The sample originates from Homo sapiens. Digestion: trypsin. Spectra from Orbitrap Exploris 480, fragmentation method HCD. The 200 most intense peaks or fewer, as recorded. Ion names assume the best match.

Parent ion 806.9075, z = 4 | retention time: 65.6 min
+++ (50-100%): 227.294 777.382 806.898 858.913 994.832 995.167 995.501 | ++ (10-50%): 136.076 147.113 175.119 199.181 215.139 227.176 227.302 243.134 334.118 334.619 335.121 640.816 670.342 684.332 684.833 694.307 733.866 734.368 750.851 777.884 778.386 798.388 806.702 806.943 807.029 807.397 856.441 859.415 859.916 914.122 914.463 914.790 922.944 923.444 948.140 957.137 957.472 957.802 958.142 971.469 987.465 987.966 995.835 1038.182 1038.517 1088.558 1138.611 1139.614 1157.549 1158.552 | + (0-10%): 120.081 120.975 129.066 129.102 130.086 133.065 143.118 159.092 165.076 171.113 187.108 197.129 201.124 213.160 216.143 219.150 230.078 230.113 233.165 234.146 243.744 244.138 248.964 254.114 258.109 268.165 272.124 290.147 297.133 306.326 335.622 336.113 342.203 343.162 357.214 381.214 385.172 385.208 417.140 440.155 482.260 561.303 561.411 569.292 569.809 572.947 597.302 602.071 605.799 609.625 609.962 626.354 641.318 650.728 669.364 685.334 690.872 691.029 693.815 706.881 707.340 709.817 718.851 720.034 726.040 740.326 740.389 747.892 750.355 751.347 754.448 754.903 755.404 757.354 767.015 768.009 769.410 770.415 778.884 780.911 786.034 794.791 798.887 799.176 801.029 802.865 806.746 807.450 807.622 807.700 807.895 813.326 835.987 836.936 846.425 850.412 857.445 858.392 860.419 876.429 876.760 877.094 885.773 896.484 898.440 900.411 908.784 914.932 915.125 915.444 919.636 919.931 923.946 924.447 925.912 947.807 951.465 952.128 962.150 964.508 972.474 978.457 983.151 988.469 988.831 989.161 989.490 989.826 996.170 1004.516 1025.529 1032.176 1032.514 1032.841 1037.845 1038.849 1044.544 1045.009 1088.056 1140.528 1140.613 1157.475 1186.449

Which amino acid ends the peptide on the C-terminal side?
Arginine (R).

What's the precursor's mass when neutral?
3223.601 Da, which is the difference m/z − 1.00728 multiplied by 4.

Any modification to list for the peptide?
No.

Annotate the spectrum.
175.119 (y1), 290.147 (y2), 640.816 (y10^2+), 684.332 (y11^2+), 733.866 (y12^2+), 777.382 (y13^2+), 858.913 (y14^2+), 572.947 (y14^3+), 922.944 (y15^2+), 987.465 (y16^2+), 876.429 (y22^3+), 914.122 (y23^3+), 957.137 (y24^3+), 994.832 (y25^3+), 1037.845 (y26^3+), 243.134 (b2), 754.448 (b6), 1138.611 (b10), 569.809 (b10^2+), 626.354 (b11^2+), 690.872 (b12^2+), 754.903 (b13^2+), 978.457 (y16-18^2+), 215.139 (a2), 187.108 (int. SV), 230.113 (int. EQ-28), 258.109 (int. EQ), 385.172 (int. PTGE), 136.076 (immonium Y), 216.143 (a2 isotope), 244.138 (b2 isotope), 641.318 (y10^2+ isotope), 684.833 (y11^2+ isotope), 685.334 (y11^2+ 2nd isotope), 734.368 (y12^2+ isotope), 755.404 (b13^2+ isotope), 777.884 (y13^2+ isotope), 778.386 (y13^2+ 2nd isotope), 778.884 (y13^2+ 3rd isotope), 859.415 (y14^2+ isotope), 859.916 (y14^2+ 2nd isotope), 860.419 (y14^2+ 3rd isotope), 876.760 (y22^3+ isotope), 877.094 (y22^3+ 2nd isotope), 914.463 (y23^3+ isotope), 914.790 (y23^3+ 2nd isotope), 915.125 (y23^3+ 3rd isotope), 923.444 (y15^2+ isotope), 923.946 (y15^2+ 2nd isotope), 924.447 (y15^2+ 3rd isotope), 957.472 (y24^3+ isotope), 957.802 (y24^3+ 2nd isotope), 958.142 (y24^3+ 3rd isotope), 987.966 (y16^2+ isotope), 988.469 (y16^2+ 2nd isotope), 995.167 (y25^3+ isotope), 995.501 (y25^3+ 2nd isotope), 995.835 (y25^3+ 3rd isotope), 1038.182 (y26^3+ isotope), 1038.517 (y26^3+ 2nd isotope), 1038.849 (y26^3+ 3rd isotope), 1139.614 (b10 isotope), 1140.613 (b10 2nd isotope)

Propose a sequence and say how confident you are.
LELELRPTGEIEQYSVSATYELQREDR (99%)

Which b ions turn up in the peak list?
b2, b6, b10, b11, b12 and b13.

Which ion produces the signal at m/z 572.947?
m/z 572.947: y14^3+, the last 14 residues (YSVSATYELQREDR), charge 3+.

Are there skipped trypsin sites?
1 skipped, after R24.